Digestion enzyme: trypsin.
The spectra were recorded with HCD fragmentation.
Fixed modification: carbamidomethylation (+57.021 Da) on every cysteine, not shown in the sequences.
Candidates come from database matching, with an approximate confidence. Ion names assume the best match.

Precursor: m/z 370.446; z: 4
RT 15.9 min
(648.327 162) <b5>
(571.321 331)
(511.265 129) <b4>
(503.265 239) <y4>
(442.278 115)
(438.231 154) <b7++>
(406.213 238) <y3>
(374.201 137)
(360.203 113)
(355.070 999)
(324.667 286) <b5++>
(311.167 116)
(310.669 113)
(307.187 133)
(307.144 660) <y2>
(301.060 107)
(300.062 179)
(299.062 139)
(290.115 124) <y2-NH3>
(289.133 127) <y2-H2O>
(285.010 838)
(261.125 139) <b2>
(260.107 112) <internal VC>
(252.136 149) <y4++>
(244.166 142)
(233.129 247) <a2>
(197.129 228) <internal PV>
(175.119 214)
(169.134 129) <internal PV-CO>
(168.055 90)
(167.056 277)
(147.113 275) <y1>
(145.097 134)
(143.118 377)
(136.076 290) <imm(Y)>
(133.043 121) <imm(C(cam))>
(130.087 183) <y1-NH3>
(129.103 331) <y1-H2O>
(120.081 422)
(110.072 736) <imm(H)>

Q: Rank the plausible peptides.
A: PYIHHVQTPVCK (firm)